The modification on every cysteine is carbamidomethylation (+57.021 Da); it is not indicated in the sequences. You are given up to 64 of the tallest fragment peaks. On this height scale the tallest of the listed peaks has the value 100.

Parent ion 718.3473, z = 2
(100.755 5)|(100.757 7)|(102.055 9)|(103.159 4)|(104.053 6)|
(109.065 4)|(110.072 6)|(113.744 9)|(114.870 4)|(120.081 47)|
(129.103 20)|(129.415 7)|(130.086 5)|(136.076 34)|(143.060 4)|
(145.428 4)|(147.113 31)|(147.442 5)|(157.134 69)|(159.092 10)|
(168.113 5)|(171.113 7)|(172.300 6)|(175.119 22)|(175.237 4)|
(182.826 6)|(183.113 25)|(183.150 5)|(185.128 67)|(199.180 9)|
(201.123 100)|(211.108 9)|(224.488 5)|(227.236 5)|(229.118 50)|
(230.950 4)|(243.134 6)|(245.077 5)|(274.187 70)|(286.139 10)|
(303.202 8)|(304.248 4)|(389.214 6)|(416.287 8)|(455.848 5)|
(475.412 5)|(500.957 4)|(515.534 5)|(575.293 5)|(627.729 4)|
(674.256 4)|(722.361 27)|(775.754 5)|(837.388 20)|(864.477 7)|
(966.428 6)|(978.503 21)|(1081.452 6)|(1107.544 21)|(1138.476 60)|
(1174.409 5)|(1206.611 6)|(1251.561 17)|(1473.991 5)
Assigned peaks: 175.119 y1, 274.187 y2, 389.214 y3, 575.293 y4, 722.361 y5, 837.388 y6, 966.428 y7, 1081.452 y8, 1138.476 y9, 1251.561 y10, 185.128 b2, 157.134 a2, 171.113 int LG, 245.077 int DE, 286.139 int LGD, 102.055 imm E, 120.081 imm F, 159.092 imm W
Interpretation: ALLGDEDFWDVR (high)
Modified residues: none | Chemical formula: C65H94N16O21 | Monoisotopic mass: 1434.6779 Da | Error: +1.5 ppm | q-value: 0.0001 | Observed mass: 1434.680 Da
Looks chimeric with: EVVEDWNFLGVK, charge 2, m/z 717.87; its peaks: 147.113 y1, 229.118 b2, 303.202 y3, 416.287 y4, 978.503 y8, 1107.544 y9, 1206.611 y10

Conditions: Enzyme used for proteolysis: trypsin. MS used: Q Exactive.